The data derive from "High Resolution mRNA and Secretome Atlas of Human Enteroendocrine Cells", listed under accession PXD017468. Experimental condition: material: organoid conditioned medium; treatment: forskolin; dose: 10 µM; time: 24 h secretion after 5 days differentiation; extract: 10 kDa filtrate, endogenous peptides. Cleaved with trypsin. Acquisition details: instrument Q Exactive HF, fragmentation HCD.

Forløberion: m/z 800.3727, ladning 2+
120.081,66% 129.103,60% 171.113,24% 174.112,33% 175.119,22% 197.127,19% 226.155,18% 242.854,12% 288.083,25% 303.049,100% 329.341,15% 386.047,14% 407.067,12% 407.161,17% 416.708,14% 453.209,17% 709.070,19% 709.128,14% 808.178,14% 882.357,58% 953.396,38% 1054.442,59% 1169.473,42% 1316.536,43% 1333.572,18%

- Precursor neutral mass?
  1598.731 Da, obtained as 2 × (m/z − 1.00728).

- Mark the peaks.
  y1 = 175.119; y3 = 453.209; y7 = 882.357; y8 = 953.396; y9 = 1054.442; y10 = 1169.473; y11 = 1316.536; b2 = 171.113; F immonium = 120.081

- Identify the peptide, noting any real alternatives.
  LGLFDTAGQEDYDR
ID confidence: 99%
Alternative assignments: none close

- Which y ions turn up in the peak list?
  y1, y3, y7, y8, y9, y10 and y11.

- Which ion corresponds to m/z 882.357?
  The signal at m/z 882.357 is annotated y7: the last 7 residues (GQEDYDR), charge 1+.

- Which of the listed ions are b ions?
  b2.